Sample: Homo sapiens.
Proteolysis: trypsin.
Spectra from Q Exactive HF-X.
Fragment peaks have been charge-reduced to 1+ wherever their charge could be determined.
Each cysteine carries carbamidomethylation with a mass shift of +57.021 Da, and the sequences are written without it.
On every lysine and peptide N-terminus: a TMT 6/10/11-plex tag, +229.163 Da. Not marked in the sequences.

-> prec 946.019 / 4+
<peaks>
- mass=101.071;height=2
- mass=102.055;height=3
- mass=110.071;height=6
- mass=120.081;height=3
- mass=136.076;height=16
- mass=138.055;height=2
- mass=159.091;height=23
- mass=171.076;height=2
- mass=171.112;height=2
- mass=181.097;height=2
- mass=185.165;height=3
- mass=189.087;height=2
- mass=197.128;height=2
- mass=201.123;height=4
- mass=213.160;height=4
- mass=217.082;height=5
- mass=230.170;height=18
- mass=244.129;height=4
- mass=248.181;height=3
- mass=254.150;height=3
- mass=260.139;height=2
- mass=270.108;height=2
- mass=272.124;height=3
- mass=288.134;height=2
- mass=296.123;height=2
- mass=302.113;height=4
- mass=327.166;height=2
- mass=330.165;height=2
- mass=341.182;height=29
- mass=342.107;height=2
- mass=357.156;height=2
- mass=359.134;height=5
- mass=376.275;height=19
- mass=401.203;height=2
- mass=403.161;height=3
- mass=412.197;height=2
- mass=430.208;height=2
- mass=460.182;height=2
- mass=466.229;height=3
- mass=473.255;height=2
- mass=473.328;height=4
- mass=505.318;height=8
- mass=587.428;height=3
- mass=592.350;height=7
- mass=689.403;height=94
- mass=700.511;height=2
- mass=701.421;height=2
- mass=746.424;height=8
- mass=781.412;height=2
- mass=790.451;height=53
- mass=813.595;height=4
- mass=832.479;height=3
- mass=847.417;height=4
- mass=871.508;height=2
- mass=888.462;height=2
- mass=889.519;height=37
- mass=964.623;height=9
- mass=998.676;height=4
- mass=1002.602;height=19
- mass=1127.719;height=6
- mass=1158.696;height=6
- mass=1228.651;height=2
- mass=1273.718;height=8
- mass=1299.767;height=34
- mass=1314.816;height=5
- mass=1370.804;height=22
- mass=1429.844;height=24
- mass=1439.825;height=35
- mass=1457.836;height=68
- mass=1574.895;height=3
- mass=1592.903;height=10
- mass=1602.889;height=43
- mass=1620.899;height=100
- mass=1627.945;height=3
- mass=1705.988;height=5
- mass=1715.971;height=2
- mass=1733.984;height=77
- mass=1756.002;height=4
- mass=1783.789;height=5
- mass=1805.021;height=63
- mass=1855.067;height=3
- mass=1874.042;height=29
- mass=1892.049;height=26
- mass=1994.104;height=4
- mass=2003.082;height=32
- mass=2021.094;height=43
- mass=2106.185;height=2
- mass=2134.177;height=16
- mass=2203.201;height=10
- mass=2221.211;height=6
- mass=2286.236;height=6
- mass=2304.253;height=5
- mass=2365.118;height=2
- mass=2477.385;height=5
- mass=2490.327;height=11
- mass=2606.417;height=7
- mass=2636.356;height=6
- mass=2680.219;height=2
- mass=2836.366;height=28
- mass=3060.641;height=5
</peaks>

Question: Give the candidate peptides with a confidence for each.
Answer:
- KILGQEGDASYLASEISTWDGVIVTPSEK (confidence 0.99)

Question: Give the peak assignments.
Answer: 101.071 [immonium Q]; 102.055 [immonium E]; 136.076 [immonium Y]; 159.091 [immonium W]; 171.076 [int(ST-H2O)]; 171.112 [int(LG)]; 185.165 [int(VI-CO)]; 189.087 [int(ST)]; 201.123 [int(IS)]; 213.160 [int(VI)]; 217.082 [int(SE)]; 230.170 [whole tag]; 260.139 [int(TW-CO)]; 272.124 [int(DGV)]; 288.134 [int(TW)]; 302.113 [int(WD)]; 330.165 [int(SEI)]; 359.134 [int(WDG)]; 376.275 [y1]; 401.203 [int(LASE)]; 403.161 [int(TWD)]; 460.182 [int(TWDG)]; 505.318 [y2]; 587.428 [b1]; 592.350 [y3]; 689.403 [y4]; 700.511 [b2]; 790.451 [y5]; 813.595 [b3]; 871.508 [y6-H2O]; 889.519 [y6]; 998.676 [b5]; 1002.602 [y7]; 1127.719 [b6]; 1158.696 [y9]; 1273.718 [y10]; 1299.767 [b8]; 1370.804 [b9]; 1429.844 [a10]; 1439.825 [b10-H2O]; 1457.836 [b10]; 1592.903 [a11]; 1602.889 [b11-H2O]; 1620.899 [b11]; 1705.988 [a12]; 1715.971 [b12-H2O]; 1733.984 [b12]; 1805.021 [b13]; 1874.042 [b14-H2O]; 1892.049 [b14]; 2003.082 [b15-H2O]; 2021.094 [b15]; 2106.185 [a16]; 2134.177 [b16]; 2203.201 [b17-H2O]; 2221.211 [b17]; 2304.253 [b18-H2O]; 2490.327 [b19-H2O]

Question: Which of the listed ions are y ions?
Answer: y1, y2, y3, y4, y5, y6, y7, y9 and y10.

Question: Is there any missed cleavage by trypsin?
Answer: The chain stayed uncut after K1, which makes 1.

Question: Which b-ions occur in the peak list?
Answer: b1, b2, b3, b5, b6, b8, b9, b10, b11, b12, b13, b14, b15, b16 and b17.

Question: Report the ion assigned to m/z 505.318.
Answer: Peak m/z 505.318 -> y2: the last 2 residues (EK), charge 1+.